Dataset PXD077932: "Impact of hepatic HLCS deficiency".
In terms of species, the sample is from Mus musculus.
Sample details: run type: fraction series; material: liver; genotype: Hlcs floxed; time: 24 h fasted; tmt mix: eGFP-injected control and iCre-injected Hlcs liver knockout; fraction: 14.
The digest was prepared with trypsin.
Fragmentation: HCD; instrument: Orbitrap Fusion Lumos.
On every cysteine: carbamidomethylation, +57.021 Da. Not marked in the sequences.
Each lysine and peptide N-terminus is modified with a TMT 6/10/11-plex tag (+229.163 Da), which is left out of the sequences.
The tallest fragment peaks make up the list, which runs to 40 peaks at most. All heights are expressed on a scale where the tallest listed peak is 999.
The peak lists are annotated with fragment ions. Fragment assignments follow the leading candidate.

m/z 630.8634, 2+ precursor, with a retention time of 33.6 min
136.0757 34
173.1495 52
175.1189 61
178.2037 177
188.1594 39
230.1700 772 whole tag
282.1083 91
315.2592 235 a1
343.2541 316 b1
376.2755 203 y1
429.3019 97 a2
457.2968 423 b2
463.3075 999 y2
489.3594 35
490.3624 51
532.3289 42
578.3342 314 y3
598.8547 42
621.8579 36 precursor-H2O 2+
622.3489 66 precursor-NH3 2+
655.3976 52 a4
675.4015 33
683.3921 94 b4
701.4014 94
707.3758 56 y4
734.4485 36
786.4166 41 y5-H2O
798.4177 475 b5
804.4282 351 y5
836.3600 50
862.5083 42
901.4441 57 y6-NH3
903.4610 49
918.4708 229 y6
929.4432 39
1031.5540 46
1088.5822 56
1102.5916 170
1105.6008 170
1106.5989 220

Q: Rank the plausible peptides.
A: INPEN[Deamidated]SK (confidence 0.99)

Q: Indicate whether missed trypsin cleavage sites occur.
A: No missed sites.

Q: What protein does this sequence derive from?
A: Nuclear migration protein nudC (Nudc, O35685), residues 270 to 276.

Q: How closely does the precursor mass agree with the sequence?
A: Against the calculated m/z of 630.8636, the error is -0.4 ppm.